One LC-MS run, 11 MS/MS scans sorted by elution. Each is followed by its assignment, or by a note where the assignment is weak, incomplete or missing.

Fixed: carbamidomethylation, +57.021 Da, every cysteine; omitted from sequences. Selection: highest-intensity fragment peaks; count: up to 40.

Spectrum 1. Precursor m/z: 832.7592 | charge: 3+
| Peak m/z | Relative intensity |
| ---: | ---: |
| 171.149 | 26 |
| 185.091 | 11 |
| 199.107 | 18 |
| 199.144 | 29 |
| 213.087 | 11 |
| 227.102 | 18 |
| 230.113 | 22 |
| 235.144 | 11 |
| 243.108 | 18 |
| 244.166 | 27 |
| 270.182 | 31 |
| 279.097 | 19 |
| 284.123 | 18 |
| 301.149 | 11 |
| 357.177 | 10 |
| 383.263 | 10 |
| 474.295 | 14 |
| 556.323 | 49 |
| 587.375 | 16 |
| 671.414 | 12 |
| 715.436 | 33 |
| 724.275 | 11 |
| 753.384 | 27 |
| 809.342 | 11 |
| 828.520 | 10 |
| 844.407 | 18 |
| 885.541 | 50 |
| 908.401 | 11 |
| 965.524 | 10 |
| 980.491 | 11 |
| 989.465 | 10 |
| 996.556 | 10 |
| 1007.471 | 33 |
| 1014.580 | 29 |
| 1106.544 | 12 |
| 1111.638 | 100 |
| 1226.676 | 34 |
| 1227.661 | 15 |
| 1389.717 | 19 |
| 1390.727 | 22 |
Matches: {"VVALSDSN(deam)GYVYDPEGIQLDIVK as its M+1 isotope": "90%"}
Chemical formula: C112H175N25O39
Bond coverage: 14 of 22
Identified fragments:
1111.64	y(10)
885.54	y(8)
556.32	y(10)^2
1226.68	y(11)
715.44	y(6)
1007.47	b(10)
270.18	b(3)
1014.58	y(9)
199.14	b(2)
171.15	a(2)
1390.73	y(12) 13C
1389.72	y(12)
279.10	internal YD
227.10	internal PE
199.11	internal PE-CO
844.41	b(9)
284.12	internal PEG
587.38	y(5)
474.30	y(4)
1106.54	b(11)
185.09	internal DP-CO
213.09	internal DP
989.47	b(10)-H2O
383.26	b(4)
828.52	y(7)
357.18	internal QLD

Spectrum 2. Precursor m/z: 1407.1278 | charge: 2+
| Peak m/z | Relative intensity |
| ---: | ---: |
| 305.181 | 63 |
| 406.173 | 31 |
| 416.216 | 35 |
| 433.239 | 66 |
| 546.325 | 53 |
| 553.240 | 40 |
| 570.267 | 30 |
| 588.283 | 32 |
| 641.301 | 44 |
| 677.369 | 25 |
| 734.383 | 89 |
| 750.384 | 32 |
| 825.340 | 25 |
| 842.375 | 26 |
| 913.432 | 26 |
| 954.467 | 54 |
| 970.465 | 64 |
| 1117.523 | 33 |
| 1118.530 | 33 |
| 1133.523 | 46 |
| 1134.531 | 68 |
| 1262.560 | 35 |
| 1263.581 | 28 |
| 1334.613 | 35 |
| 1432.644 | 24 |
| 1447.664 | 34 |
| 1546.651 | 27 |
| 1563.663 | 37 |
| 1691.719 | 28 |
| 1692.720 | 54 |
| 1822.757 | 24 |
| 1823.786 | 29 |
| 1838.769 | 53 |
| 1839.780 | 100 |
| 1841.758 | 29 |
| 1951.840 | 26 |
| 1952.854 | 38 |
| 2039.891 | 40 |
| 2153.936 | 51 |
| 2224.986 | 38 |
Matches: {"GQGPTFANSLFEDN(deam)AEYGYGM(ox)LQGTK as its M+1 isotope": "90%"}
Chemical formula: C123H178N30O44S
Bond coverage: 15 of 25
Identified fragments:
1839.78	y(16)
1134.53	y(10) 13C
433.24	y(4)
970.47	y(9)
305.18	y(3)
1692.72	y(15)
546.33	y(5)
2153.94	y(19)
1133.52	y(10)
641.30	b(7)-H2O
2039.89	y(18)
1952.85	y(17)
2224.99	y(20)
1563.66	y(14)
416.22	y(4)-NH3
1262.56	y(11)
750.38	y(7)
588.28	b(6)
570.27	b(6)-H2O
1546.65	y(14)-NH3
913.43	y(8)
842.38	b(9)-H2O
1822.76	y(16)-NH3

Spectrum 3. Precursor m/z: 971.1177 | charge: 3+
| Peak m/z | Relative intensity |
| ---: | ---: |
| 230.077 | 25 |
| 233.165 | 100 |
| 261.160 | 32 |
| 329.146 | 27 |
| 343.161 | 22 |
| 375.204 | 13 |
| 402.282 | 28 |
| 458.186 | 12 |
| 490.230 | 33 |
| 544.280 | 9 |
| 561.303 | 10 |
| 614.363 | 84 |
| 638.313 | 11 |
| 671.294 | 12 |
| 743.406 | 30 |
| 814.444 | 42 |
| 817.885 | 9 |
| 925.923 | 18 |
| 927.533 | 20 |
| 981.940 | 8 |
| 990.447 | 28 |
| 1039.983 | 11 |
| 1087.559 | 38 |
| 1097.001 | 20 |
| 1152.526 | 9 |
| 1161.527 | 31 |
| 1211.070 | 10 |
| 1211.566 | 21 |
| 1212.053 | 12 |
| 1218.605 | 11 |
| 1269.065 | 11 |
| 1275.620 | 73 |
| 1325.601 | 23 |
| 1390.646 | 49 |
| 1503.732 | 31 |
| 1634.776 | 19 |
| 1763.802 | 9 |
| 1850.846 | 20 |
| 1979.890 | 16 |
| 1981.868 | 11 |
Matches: {"FINDVENVESEMLDGMCLAEPDKVR as its M+1 isotope": "99%"}
Chemical formula: C122H196N32O44S3
Bond coverage: 20 of 24
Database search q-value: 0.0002
Identified fragments:
233.17	a(2)
614.36	y(5)
1275.62	y(11)
1390.65	y(12)
814.44	y(7)
1087.56	y(9)
490.23	b(4)
261.16	b(2)
1503.73	y(13)
1161.53	y(20)^2
743.41	y(6)
990.45	y(17)^2
402.28	y(3)
329.15	internal NDV
230.08	internal ND
1325.60	y(23)^2
343.16	internal IND
1211.57	y(21)^2 13C
927.53	y(8)
1850.85	y(16)
1097.00	y(19)^2
1634.78	y(14)
925.92	y(16)^2
1979.89	y(17)
375.20	b(3)
458.19	internal NDVE
1218.61	y(10)
638.31	y(11)^2
1039.98	y(18)^2
1211.07	y(21)^2
544.28	y(9)^2
1152.53	y(20)-H2O^2
817.89	y(14)^2
1763.80	y(15)
981.94	y(17)-NH3^2

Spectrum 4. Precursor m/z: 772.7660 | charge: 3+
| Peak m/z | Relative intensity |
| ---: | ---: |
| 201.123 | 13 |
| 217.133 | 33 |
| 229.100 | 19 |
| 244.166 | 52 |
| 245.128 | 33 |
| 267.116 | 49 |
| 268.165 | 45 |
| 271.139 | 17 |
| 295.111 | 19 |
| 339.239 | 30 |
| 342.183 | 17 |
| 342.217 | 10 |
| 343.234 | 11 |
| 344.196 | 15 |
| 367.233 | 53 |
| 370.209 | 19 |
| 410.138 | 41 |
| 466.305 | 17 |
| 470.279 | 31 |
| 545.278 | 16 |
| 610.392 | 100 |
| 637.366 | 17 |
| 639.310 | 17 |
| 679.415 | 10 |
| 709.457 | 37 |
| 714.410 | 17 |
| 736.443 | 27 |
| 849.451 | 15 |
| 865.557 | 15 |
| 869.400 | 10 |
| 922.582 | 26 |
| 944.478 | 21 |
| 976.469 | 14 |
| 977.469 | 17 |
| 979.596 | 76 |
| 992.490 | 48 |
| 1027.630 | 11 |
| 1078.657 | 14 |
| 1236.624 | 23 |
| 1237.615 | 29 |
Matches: {"MYDIKPMLPFVGGGVVPGLVPK as its M+2 isotope": "99%"}
Chemical formula: C110H176N24O26S2
Bond coverage: 12 of 21
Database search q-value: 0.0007
Identified fragments:
610.39	y(6)
979.60	y(11)
367.23	internal VPGL
244.17	y(2)
267.12	a(2)
992.49	b(8)
268.17	internal PGL
410.14	b(3)
709.46	y(7)
217.13	internal PF-CO
245.13	internal PF
470.28	internal IKPM
339.24	internal IKP
922.58	y(10)
1236.62	b(10)
229.10	internal PM
295.11	b(2)
342.18	internal PML
271.14	internal VGGG
545.28	b(9)^2
865.56	y(9)
344.20	internal PFV
1078.66	y(12)
343.23	y(3)

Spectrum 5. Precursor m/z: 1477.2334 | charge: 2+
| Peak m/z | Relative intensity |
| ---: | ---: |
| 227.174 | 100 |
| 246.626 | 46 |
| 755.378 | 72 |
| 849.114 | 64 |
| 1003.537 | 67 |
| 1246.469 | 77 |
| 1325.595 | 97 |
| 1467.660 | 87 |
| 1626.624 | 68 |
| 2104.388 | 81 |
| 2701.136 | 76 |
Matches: {"ILVPMINEGIEIYAAGTASAEDIDTAM(ox)K as its M+1 isotope": "55%"}
Identified fragments:
227.17	b(2)
1325.60	y(13)
1467.66	y(15)

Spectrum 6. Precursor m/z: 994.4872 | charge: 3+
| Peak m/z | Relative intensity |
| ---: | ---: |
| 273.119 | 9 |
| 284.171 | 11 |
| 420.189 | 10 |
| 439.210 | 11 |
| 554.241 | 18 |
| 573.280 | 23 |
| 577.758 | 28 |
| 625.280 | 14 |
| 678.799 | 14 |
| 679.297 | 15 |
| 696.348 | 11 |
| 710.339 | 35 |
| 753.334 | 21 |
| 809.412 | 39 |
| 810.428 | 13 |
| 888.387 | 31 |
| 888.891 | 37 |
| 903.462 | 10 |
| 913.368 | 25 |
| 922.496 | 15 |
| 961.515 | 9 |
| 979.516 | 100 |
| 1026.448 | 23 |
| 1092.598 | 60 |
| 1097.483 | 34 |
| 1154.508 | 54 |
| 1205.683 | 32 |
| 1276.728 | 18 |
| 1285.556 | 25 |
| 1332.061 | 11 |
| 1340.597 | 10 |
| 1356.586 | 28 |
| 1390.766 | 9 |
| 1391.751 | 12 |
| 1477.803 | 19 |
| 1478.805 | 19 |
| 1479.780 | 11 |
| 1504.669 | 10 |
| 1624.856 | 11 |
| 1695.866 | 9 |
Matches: {"AVMHDAQCLAGMAFSNALLGIVHSMAHK as its M+1 isotope": "99%"}
Chemical formula: C128H206N38O36S4
Bond coverage: 21 of 27
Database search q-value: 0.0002
Identified fragments:
979.52	y(9)
1092.60	y(10)
1154.51	b(11)
809.41	y(7)
888.89	b(17)^2 13C
710.34	y(6)
1097.48	b(10)
1205.68	y(11)
888.39	b(17)^2
577.76	b(11)^2
1356.59	b(13)
1285.56	b(12)
913.37	b(8)
1026.45	b(9)
573.28	y(5)
753.33	b(7)
1478.81	y(14) 13C
1477.80	y(14)
554.24	b(5)
1276.73	y(12)
922.50	y(8)
679.30	b(13)^2 13C
678.80	b(13)^2
625.28	b(6)
1624.86	y(15)
439.21	b(4)
284.17	y(2)
420.19	internal AFSN
1390.77	y(13)
961.52	y(9)-H2O
273.12	internal SNA

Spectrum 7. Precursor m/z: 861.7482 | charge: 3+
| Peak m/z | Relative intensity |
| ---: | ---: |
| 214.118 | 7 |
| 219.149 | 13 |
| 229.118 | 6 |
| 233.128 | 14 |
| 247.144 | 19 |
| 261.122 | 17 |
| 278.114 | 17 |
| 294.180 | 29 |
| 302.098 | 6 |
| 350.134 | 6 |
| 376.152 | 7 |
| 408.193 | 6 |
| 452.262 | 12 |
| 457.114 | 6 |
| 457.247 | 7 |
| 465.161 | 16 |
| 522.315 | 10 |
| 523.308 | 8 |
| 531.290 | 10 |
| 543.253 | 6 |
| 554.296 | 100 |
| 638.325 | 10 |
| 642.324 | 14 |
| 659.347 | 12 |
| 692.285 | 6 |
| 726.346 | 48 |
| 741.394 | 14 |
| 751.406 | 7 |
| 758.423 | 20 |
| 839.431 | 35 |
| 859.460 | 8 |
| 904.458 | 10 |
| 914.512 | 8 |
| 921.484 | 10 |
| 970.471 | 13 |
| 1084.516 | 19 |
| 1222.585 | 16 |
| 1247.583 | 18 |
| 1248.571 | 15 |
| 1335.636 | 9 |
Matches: {"FVVNAAGVYADDIYNMIGDPYFK as its M+1 isotope": "99%"}
Chemical formula: C121H172N26O35S
Bond coverage: 14 of 22
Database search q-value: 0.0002
Identified fragments:
554.30	y(4)
726.35	y(6)
839.43	y(7)
294.18	y(2)
758.42	b(8)
247.14	b(2)
1084.52	y(9)
1247.58	y(10)
278.11	internal YN
261.12	internal PY
465.16	internal YADD
1222.59	b(12)
741.39	b(8)-NH3
233.13	internal PY-CO
642.32	b(7)-NH3
219.15	a(2)
970.47	y(8)
659.35	b(7)
921.48	b(9)
531.29	b(5)
904.46	b(9)-NH3
1335.64	b(13)
214.12	internal VN
376.15	internal DPY
457.25	y(3)
302.10	internal ADD
350.13	internal YAD
408.19	internal PYF
229.12	internal DI

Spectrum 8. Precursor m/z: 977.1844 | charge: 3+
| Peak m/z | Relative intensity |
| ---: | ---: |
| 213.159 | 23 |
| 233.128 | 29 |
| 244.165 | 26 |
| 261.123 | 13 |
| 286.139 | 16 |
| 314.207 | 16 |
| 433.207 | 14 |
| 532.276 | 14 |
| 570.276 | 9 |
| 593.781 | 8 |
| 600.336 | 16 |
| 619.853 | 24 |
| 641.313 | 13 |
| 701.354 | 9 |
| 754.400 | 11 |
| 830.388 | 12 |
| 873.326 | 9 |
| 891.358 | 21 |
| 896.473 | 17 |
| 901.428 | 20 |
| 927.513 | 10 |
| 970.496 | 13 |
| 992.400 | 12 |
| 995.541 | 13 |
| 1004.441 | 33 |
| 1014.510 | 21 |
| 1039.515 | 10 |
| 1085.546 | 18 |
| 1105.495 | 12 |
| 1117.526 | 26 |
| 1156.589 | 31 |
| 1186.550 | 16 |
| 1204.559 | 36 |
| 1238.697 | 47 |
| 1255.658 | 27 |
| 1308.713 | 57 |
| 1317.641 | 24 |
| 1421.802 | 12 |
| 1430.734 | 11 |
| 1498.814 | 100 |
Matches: {"VITPPETTMSM(ox)IIPYPTLEEAIAAVPK as its M+1 isotope": "65%", "VITPP(ox)ETTMSMIIPYPTLEEAIAAVPK as its M+1 isotope": "10%", "VITP(ox)PETTMSMIIPYPTLEEAIAAVPK as its M+1 isotope": "10%", "VITPPETTM(ox)SMIIPYPTLEEAIAAVPK as its M+1 isotope": "5%"}
Identified fragments (top candidate):
1498.81	y(14)
1238.70	y(12)
1204.56	b(11)
233.13	internal PY-CO
244.17	y(2)
619.85	y(12)^2
1317.64	b(12)
213.16	b(2)
314.21	b(3)
1186.55	b(11)-H2O
261.12	internal PY
641.31	internal PTLEEA
970.50	b(9)
1430.73	b(13)
927.51	y(9)
1039.52	b(10)-H2O
570.28	internal PTLEE
701.35	internal PYPTLE

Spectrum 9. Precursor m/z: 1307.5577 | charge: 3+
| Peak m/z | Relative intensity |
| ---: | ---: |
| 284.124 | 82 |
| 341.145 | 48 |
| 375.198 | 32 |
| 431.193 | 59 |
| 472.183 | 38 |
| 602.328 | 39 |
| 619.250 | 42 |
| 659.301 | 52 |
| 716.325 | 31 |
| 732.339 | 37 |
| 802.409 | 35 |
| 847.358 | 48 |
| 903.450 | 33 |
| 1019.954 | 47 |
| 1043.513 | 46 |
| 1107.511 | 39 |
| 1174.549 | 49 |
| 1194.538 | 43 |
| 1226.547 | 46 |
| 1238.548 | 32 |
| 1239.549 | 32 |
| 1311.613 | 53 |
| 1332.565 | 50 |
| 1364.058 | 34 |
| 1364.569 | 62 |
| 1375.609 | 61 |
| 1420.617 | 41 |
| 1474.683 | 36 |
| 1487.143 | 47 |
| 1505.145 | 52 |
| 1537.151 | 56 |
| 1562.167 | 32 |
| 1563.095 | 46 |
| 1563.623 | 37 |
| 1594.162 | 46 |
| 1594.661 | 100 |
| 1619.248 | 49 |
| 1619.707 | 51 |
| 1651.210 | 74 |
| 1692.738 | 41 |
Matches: {"MGPGEFLDTMICDGLEDTFNHYHMGM(ox)TAENIAER as its M+2 isotope": "85%", "MGPGEFLDTMICDGLEDTFN(deam)HYHMGM(ox)TAENIAER as its M+1 isotope": "5%"}
Chemical formula: C165H248N44O57S5
Bond coverage: 15 of 33
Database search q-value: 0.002
Identified fragments (top candidate):
1594.66	b(28)^2
284.12	internal PGE
1364.57	y(23)^2 13C
1375.61	y(12)
431.19	internal PGEF
1311.61	y(12)-CH4SO
659.30	internal PGEFLD
1619.71	b(15)-H2O
1332.57	b(23)-NH3^2
1174.55	b(11)-H2O
341.15	internal GPGE
847.36	b(8)
1594.16	y(27)^2
1226.55	y(21)^2
1043.51	y(10)-CH4SO
1194.54	y(21)-CH4SO^2
619.25	b(6)
1420.62	y(24)^2
602.33	y(5)
1107.51	y(10)
472.18	b(5)
732.34	b(7)
1474.68	y(13)-CH4SO
802.41	y(7)
1364.06	y(23)^2
903.45	y(8)
1238.55	y(11)
1239.55	y(11) 13C
375.20	y(3)
1562.17	y(27)-CH4SO^2

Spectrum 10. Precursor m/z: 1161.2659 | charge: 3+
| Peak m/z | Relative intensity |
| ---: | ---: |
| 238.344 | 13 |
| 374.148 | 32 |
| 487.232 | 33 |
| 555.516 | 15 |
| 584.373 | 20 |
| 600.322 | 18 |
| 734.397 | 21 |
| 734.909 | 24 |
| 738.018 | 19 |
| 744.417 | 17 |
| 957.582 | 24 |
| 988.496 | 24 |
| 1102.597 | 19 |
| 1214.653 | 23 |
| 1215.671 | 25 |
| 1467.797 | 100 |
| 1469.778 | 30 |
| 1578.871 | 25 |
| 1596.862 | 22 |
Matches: {"MNQIISYDLDNYTVTIQPGVLLNDLAEDALK as its M+2 isotope": "55%"}
Identified fragments:
1467.80	y(14)
487.23	b(4)
374.15	b(3)
988.50	y(9)
1214.65	y(11)
734.40	y(14)^2
600.32	b(5)

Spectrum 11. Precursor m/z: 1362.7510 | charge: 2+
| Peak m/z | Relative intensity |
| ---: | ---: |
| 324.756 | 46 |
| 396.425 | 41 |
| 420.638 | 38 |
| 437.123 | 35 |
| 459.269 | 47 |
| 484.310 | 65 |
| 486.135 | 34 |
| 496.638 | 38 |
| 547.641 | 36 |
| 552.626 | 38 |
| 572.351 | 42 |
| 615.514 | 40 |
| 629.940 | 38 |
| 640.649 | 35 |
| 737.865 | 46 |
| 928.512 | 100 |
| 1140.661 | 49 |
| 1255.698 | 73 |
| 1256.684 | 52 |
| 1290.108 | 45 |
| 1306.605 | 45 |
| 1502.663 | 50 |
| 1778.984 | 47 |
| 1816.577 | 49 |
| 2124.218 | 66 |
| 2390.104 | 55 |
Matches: {"LIKEIQEDASELVDLVGADIIVAGGR as its M+1 isotope": "60%"}
Identified fragments:
928.51	y(10)
1255.70	y(13)
484.31	b(4)
1140.66	y(12)
459.27	y(5)
572.35	y(6)

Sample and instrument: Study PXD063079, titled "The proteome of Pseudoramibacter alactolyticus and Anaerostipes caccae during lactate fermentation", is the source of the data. Species listed for the study: Anaerostipes caccae and Pseudoramibacter alactolyticus. Proteolysis: trypsin. The instrument was Q Exactive, and the fragmentation method was HCD.